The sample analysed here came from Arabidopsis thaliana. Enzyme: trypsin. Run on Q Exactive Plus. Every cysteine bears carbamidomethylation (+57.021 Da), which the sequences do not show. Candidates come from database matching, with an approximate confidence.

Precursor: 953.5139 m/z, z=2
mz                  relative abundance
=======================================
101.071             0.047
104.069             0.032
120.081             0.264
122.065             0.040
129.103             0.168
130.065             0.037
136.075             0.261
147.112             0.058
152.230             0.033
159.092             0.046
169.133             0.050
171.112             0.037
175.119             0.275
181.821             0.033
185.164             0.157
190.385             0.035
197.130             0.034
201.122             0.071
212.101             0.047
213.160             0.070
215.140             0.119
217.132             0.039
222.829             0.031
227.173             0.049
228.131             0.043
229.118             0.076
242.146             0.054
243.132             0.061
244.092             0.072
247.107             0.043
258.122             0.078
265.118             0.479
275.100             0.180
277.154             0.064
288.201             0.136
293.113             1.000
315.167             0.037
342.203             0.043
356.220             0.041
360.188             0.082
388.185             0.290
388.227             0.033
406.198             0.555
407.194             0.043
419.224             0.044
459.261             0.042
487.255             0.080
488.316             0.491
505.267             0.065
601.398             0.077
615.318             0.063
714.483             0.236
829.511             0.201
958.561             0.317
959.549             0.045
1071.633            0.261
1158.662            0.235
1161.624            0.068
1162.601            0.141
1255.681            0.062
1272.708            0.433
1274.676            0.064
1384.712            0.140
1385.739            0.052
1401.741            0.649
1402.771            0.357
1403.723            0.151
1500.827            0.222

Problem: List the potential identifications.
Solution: EYLVENSLEDLISILR
Confidence: very strong

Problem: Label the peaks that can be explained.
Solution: b_2+ = 293.113, y_12+ = 1401.741, b_3+ = 406.198, y_4+ = 488.316, a_2+ = 265.118, y_11+ = 1272.708, y_8+ = 958.561, b_3-H2O+ = 388.185, y_1+ = 175.119, y_9+ = 1071.633, imm Y = 136.075, y_6+ = 714.483, y_10+ = 1158.662, y_13+ = 1500.827, y_7+ = 829.511, b_2-H2O+ = 275.100, internal LV-CO = 185.164, y_12-NH3+ = 1384.712, y_2+ = 288.201, internal LE-CO = 215.140, b_4-H2O+ = 487.255, y_5+ = 601.398, internal VE = 229.118, internal EN = 244.092, internal SL = 201.122, internal LV = 213.160, b_4+ = 505.267, internal YL = 277.154, y_11-NH3+ = 1255.681, internal LE = 243.132, internal LI = 227.173, internal LVE = 342.203, internal NSL = 315.167

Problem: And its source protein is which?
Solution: Gb|AAD26879.1 (Q9FG63), residues 209 to 224; number of other genes with the same peptide: 2.

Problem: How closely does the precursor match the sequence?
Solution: The calculated m/z is 953.5120, so the error is +2.0 ppm.